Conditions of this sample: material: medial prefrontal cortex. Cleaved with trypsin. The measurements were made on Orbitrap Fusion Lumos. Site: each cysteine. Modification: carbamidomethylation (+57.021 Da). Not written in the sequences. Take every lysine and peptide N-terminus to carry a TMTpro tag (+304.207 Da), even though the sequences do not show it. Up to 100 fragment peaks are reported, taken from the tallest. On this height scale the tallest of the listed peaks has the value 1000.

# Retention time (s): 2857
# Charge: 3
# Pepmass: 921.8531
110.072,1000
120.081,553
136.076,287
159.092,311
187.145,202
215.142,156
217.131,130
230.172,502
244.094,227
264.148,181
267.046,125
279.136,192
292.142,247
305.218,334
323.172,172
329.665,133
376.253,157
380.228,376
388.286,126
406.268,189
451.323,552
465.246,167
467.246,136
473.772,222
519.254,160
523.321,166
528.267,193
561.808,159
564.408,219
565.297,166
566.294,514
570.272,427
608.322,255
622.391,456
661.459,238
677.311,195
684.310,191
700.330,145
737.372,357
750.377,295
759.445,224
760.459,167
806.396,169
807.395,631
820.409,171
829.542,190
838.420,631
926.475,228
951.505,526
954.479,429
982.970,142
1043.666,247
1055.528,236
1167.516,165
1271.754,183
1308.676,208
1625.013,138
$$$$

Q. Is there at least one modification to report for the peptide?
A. Negative.

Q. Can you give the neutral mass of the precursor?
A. The expression (m/z − 1.00728) × 3 evaluates to 2762.537 Da.

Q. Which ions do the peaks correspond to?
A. whole tag at 305.218; b1 at 406.268; y1 at 451.323; b3 at 608.322; b4 at 737.372; b5-H2O at 820.409; b5 at 838.420; b6 at 951.505; y3 at 1043.666; b9 at 1308.676

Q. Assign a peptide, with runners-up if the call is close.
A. TSDETLLEDAIEVCKK, confident

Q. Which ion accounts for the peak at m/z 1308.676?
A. For m/z 1308.676, the assignment is b9: the first 9 residues (TSDETLLED), charge 1+.